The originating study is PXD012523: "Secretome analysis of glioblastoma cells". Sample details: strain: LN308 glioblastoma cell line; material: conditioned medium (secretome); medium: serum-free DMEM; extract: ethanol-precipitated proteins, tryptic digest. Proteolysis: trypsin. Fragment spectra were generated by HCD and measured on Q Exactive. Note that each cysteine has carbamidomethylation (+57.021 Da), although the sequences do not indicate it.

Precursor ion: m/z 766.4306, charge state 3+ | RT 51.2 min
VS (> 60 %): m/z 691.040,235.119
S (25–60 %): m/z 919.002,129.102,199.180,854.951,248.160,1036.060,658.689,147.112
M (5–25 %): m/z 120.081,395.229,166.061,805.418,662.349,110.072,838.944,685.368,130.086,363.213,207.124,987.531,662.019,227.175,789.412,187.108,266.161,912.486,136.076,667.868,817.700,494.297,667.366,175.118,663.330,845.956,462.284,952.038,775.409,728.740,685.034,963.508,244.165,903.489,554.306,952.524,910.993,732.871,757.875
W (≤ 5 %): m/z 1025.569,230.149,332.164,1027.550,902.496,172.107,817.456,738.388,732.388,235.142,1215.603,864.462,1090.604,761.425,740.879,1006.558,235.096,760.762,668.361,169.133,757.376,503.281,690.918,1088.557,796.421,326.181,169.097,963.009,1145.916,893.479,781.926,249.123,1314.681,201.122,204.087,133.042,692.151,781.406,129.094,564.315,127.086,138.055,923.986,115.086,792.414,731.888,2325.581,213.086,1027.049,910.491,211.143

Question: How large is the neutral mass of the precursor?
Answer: 2296.270 Da, which is the difference m/z − 1.00728 multiplied by 3.

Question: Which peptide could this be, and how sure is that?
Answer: LLPHKVFEGNRPTNSIVFTK (0.99)

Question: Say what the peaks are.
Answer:
ion	m/z
y1	147.112
y2	248.160
y3	395.229
y4	494.297
y9	1006.558
y12++	667.366
y13++	731.888
y14++	805.418
y15++	854.951
y16++	919.002
y17++	987.531
y17+++	658.689
y18++	1036.060
y18+++	691.040
y19+++	728.740
b2	227.175
b15++	845.956
b16++	902.496
b17++	952.038
b18++	1025.569
y1-H2O	129.102
y1-NH3	130.086
y2-H2O	230.149
y14-H2O++	796.421
y16-NH3++	910.491
y18-H2O++	1027.049
y18-NH3++	1027.550
a2	199.180
int PHK	363.213
int PHKV	462.284
int PHKVFE	738.388
imm H	110.072
imm F	120.081
y12++ isotope	667.868
y13++ isotope	732.388